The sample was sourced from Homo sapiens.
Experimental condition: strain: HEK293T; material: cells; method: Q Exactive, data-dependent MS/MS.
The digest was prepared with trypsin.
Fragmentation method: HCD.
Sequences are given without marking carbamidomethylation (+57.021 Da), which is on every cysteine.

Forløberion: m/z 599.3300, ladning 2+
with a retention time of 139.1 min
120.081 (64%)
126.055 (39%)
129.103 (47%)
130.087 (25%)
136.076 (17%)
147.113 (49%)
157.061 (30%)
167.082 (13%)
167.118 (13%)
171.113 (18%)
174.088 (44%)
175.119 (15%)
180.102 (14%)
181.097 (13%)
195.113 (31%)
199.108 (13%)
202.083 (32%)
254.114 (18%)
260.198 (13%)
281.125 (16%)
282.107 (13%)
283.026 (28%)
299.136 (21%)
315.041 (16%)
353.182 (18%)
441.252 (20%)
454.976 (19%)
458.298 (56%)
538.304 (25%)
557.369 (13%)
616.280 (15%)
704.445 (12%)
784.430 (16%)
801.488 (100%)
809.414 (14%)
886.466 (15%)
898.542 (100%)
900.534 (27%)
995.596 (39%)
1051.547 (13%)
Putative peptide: N(+0.98)SPPPFVPTLK
Assignment confidence: 60%
Not ruled out: NSPPPFVPTLK at M+1 35%
Organism: Homo sapiens | Precursor neutral mass: 1196.645 Da
Peak labels under the best match:
  120.081 Imm-F
  129.103 y1-H2O
  130.087 y1-NH3
  147.113 y1
  167.118 internal-PP-CO
  171.113 internal-PT-CO
  181.097 internal-PT-H2O
  195.113 internal-PP
  199.108 internal-PT
  260.198 y2
  282.107 b3-H2O
  441.252 internal-PPFV
  458.298 y4
  538.304 internal-PPPFV
  557.369 y5
  801.488 y7
  898.542 y8
  995.596 y9
  1051.547 b10